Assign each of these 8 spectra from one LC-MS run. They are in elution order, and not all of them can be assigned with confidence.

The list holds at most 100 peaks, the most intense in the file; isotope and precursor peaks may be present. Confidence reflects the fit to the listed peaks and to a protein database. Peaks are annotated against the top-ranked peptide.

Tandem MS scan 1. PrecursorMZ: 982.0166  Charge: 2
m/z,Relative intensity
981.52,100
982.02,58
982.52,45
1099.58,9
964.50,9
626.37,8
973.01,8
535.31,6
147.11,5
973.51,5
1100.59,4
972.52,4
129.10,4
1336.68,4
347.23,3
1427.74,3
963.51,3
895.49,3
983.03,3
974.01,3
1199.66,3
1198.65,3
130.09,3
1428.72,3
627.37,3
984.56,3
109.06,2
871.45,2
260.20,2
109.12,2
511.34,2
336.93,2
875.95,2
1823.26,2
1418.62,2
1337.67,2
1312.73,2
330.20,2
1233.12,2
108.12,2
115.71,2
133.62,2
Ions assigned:
- y1-H2O, 129.10
- y1-NH3, 130.09
- y1, 147.11
- y2, 260.20
- y3-NH3, 330.20
- y3, 347.23
- b4, 511.34
- y5, 535.31
- b5, 626.37
- b5 13C, 627.37
- b8, 871.45
- precursor-H2O(2+), 972.52
- precursor-NH3(2+), 973.01
- precursor-NH3(2+) 13C, 973.51
- precursor-NH3(2+) 13C2, 974.01
- precursor(2+), 981.52
- precursor(2+) 13C, 982.02
- precursor(2+) 13C2, 982.52
- precursor(2+) 13C3, 983.03
- b9, 984.56
- b10, 1099.58
- b10 13C, 1100.59
- b11, 1198.65
- b11 13C, 1199.66
- y13, 1336.68
- b13, 1427.74
Proposed peptide: RQLIDSGTIDVNDTSSLK via the M+1 peak
Conf.: secure
Close rivals: none found
Molecular formula: C81H140N24O32; Explained intensity: 88%; Protein's organism: Saccharomyces cerevisiae

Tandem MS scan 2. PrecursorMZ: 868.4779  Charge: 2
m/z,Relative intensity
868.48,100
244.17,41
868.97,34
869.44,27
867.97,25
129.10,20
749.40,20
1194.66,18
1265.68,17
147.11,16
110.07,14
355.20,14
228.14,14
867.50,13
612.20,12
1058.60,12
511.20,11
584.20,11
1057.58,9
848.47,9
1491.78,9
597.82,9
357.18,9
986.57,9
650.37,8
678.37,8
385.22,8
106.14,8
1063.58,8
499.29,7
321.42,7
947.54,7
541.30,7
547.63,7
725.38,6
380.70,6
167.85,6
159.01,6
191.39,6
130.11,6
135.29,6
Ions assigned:
- H immonium, 110.07
- y1-H2O, 129.10
- y1, 147.11
- b3, 228.14
- y2, 244.17
- y3-H2O, 355.20
- b4, 357.18
- b6, 541.30
- y11(2+), 597.82
- a7, 650.37
- b7, 678.37
- b8, 749.40
- b9, 848.47
- b10, 947.54
- y9, 986.57
- y10, 1057.58
- y11, 1194.66
- y12, 1265.68
- b15, 1491.78
Proposed peptide: GAVELAHAVVDATKEPK via the M+1 peak
Conf.: secure
Close rivals: none found
Molecular formula: C76H127N21O25; Explained intensity: 43%; Protein's organism: Saccharomyces cerevisiae

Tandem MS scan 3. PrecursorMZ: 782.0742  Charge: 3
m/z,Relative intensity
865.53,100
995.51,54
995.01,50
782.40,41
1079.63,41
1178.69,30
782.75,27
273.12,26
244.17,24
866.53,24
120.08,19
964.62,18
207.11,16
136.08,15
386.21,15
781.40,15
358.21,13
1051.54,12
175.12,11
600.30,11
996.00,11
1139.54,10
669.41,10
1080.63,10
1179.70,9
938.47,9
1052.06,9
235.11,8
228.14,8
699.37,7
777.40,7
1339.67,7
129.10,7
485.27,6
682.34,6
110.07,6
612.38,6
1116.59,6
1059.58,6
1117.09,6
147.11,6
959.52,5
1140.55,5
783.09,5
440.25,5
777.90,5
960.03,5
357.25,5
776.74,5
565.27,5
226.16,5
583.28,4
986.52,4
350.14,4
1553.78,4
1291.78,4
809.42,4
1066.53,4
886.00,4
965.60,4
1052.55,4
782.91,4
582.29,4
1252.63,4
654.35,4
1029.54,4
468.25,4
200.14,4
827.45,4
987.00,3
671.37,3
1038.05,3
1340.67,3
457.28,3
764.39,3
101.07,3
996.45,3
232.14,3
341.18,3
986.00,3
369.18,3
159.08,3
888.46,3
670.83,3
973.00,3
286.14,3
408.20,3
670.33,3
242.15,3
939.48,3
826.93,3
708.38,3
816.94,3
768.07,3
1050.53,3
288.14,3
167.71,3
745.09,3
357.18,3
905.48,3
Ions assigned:
- Q immonium, 101.07
- H immonium, 110.07
- F immonium, 120.08
- y1, 175.12
- a2, 207.11
- int(IGG), 228.14
- b2, 235.11
- y2-NH3, 273.12
- y3-NH3, 386.21
- y12(2+), 670.33
- y12(2+) 13C, 670.83
- y14(2+), 777.40
- y14(2+) 13C, 777.90
- y15(2+), 826.93
- y7, 888.46
- b9-H2O, 986.52
- y10, 1139.54
- y10 13C, 1140.55
- y11, 1252.63
- y12, 1339.67
- y12 13C, 1340.67
- y14, 1553.78
Proposed peptide: SFLQNTVTLSIGGHNEIEIDR via the M+1 peak
Conf.: secure
Close rivals: none found
Molecular formula: C101H163N29O35; Explained intensity: 19%; Protein's organism: Saccharomyces cerevisiae

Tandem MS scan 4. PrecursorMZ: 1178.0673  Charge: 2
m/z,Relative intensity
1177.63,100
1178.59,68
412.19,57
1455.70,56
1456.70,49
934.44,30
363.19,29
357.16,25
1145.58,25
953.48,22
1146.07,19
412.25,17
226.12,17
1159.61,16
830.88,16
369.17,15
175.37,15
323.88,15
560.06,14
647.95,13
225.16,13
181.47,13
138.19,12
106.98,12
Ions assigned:
- y3, 363.19
- int(PQAD), 412.19
- y8, 953.48
- y12, 1455.70
- y12 13C, 1456.70
Proposed peptide: VGISMPQADPNYQGTWFVSEK via the M+1 peak
Conf.: uncertain
Close rivals: none found

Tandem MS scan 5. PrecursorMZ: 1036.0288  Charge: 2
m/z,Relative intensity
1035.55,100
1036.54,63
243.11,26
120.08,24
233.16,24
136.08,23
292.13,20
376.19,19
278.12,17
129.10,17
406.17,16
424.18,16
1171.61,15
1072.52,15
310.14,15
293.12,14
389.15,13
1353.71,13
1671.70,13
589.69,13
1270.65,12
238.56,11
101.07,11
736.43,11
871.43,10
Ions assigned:
- Q immonium, 101.07
- F immonium, 120.08
- Y immonium, 136.08
- a2, 233.16
- int(NQ), 243.11
- int(YN), 278.12
- y2-H2O, 292.13
- y2-NH3, 293.12
- y2, 310.14
- b3, 376.19
- y3-H2O, 406.17
- y3, 424.18
- b9, 1072.52
- b10, 1171.61
- b11, 1270.65
- b12-H2O, 1353.71
Proposed peptide: FIDLDKPDQVVTIYNQY
Conf.: probable
Close rivals: none found
Molecular formula: C96H143N21O30; Explained intensity: 53%; Protein's organism: Saccharomyces cerevisiae

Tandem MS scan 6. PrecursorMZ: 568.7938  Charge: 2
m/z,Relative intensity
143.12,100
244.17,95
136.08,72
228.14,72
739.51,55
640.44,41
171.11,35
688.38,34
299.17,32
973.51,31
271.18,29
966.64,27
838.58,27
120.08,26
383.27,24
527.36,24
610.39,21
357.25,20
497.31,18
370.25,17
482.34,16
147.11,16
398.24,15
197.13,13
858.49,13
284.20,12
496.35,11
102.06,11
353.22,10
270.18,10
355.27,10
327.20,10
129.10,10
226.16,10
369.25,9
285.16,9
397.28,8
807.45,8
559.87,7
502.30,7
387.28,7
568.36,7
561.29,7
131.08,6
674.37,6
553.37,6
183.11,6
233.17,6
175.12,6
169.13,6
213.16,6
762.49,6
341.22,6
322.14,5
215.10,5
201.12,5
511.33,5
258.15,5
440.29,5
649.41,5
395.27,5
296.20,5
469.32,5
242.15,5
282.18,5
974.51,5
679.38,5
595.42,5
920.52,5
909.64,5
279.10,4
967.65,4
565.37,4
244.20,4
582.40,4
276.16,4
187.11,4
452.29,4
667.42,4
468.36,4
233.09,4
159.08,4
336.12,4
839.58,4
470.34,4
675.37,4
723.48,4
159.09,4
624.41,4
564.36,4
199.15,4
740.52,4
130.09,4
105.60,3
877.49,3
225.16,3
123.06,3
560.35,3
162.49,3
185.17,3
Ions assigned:
- Y immonium, 136.08
- W immonium, 159.09
- y1, 175.12
- y2-NH3, 271.18
- b2, 279.10
- b3, 336.12
- y3-NH3, 370.25
- y3, 387.28
- y4, 502.30
- y5, 688.38
- y7, 858.49
- y8, 973.51
Proposed peptide: YN[+0.9840]GIWDVIR
Conf.: probable
Close rivals: none found
Molecular formula: C53H77N13O15; Explained intensity: 18%; Protein's organism: Saccharomyces cerevisiae

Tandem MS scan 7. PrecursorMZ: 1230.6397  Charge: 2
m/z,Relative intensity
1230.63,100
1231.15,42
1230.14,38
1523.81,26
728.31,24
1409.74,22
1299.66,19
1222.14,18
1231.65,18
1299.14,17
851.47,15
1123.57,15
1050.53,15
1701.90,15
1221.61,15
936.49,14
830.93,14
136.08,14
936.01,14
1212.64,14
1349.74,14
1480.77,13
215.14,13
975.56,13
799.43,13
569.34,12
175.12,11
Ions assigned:
- Y immonium, 136.08
- y1, 175.12
- b2, 215.14
- b7, 799.43
- y13(2+), 830.93
- b8, 936.49
- b9, 1050.53
- precursor-NH3(2+), 1221.61
- precursor(2+), 1230.14
- y11, 1409.74
- y12, 1523.81
Proposed peptide: TLLDIDQHNAQYLELQEFIR via the M+1 peak
Conf.: probable
Close rivals: none found
Molecular formula: C110H171N29O35; Explained intensity: 35%; Protein's organism: Saccharomyces cerevisiae

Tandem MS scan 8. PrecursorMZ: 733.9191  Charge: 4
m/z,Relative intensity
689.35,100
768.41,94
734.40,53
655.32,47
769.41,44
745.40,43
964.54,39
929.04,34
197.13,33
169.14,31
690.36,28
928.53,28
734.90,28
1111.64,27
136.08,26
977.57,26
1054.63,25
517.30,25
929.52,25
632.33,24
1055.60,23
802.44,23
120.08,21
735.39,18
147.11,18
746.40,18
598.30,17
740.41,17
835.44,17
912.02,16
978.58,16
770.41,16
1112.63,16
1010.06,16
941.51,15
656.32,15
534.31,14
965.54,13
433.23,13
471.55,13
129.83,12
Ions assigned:
- F immonium, 120.08
- y1, 147.11
- int(PV-CO), 169.14
- int(PV), 197.13
- b8(2+), 433.23
- y5, 517.30
- b5, 598.30
- y6, 632.33
- b6, 655.32
- b6 13C, 656.32
- y7, 689.35
- y7 13C, 690.36
- b7, 768.41
- b7 13C, 769.41
- b7 13C2, 770.41
- y8, 802.44
- y18(2+), 928.53
- y18(2+) 13C, 929.04
- b9, 964.54
- b9 13C, 965.54
- y11, 1111.64
Proposed peptide: AFHELGIPVIPNPSHIVPVLIGN[+0.9840]ADLAK
Conf.: probable
Close rivals: none found
Molecular formula: C137H218N34O37; Explained intensity: 61%; Protein's organism: Saccharomyces cerevisiae

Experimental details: Species: Saccharomyces cerevisiae. The study screens AMPylated (and phosphorylated) proteins in yeast mitochondria from wild-type cells and cells lacking the SelO-family AMPylase Fmp40. Percoll-purified mitochondria from both strains were analysed label-free, alongside Trx3-myc pull-downs from both backgrounds. A role for Atp16 serine 29 modification in ATP synthase coupling was then tested with point mutants. Experimental condition: material: mitochondria; genotype: fmp40 deletion; method: Orbitrap Exploris 480, DDA positive mode. The peptides result from digestion with trypsin. The technique used to fragment the peptides was HCD.